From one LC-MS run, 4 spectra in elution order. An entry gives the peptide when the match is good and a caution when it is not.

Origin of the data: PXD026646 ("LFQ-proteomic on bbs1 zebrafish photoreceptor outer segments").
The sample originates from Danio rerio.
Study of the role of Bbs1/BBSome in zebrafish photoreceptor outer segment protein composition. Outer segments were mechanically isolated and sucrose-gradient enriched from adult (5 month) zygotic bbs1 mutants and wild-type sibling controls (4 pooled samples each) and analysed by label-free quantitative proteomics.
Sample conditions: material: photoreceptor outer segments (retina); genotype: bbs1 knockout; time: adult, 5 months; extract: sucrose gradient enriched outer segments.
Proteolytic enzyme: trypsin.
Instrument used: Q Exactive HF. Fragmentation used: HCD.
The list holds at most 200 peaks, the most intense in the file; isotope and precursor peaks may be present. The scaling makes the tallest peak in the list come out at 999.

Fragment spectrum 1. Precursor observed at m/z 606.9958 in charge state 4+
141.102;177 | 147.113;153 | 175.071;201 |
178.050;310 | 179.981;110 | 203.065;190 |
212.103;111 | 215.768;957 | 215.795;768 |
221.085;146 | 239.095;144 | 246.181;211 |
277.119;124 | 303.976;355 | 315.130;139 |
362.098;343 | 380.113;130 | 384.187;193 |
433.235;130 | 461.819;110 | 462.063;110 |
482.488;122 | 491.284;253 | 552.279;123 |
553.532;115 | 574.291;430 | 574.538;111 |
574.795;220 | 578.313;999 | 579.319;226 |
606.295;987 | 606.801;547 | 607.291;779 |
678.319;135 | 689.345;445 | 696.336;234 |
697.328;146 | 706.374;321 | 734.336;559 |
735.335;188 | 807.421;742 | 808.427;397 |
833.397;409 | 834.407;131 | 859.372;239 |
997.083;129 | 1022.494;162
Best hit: none found

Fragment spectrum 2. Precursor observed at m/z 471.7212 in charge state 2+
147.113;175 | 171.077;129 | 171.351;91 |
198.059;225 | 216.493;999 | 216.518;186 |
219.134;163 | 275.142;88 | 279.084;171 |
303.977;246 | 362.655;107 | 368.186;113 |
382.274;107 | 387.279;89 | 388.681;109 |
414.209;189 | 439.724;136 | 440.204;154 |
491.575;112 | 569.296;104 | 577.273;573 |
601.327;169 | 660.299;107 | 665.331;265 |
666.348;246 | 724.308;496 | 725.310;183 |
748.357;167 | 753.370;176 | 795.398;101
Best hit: RQEYM[+15.9949]VT
Probability: 30%
Other candidates: anything else (confidence 70%)
Peaks accounted for: y2 +VT (219.134), b3 +RQE (414.209), b4 +Y (577.273), b5 +M[+15.9949] (724.308), b5++ (362.655), precursor-CH4SO++ (439.724), b5 isotope (725.310)

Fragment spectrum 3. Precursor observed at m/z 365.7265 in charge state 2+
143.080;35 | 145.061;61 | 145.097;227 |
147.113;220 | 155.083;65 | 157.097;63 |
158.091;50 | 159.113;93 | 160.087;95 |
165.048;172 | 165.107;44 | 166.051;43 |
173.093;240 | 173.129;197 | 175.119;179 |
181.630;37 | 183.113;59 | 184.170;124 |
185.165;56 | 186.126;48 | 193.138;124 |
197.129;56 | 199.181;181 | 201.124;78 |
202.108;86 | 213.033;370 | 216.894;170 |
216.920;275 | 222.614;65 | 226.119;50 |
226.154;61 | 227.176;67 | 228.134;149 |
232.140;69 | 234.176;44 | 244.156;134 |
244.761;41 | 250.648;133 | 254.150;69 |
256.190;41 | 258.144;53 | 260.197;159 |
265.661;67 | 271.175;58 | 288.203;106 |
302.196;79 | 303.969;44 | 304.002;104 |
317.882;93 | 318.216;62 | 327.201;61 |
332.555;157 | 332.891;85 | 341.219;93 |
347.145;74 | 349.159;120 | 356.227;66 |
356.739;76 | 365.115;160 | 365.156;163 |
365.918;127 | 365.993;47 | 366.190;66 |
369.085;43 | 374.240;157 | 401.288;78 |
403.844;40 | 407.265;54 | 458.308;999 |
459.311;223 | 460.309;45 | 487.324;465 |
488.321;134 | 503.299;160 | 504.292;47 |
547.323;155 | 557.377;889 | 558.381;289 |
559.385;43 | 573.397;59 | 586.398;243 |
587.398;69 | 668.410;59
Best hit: GSVLNIK
Probability: 70%
Other candidates: VGSLNLK (confidence 5%); anything else (confidence 25%)
Peaks accounted for, taking the likeliest candidate: y1 +K (147.113), y2 +I (260.197), y3 +N (374.240), y4 +L (487.324), y5 +V (586.398), b2 +GS (145.061), y3-H2O (356.227), b3-H2O (226.119), y5 isotope (587.398)

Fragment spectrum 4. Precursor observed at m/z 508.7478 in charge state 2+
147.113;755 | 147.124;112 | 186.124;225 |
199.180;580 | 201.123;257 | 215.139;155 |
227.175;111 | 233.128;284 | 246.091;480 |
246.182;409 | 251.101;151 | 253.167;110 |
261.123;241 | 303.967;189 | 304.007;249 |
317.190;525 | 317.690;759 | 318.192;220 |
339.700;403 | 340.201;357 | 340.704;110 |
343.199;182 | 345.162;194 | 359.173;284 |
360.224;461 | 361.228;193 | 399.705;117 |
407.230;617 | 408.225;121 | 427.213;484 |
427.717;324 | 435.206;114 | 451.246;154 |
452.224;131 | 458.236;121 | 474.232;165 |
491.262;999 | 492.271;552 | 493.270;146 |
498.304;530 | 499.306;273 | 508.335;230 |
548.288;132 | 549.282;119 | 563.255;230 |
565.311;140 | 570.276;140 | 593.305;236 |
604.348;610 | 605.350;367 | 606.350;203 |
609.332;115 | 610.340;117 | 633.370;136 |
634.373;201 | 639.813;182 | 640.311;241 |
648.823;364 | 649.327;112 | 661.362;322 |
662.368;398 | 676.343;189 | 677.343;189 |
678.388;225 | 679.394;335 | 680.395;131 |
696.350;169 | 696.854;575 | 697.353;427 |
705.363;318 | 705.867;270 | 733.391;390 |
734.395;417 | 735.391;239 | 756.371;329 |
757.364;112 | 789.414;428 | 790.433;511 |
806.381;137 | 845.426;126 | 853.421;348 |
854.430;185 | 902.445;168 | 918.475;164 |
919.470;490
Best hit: unassigned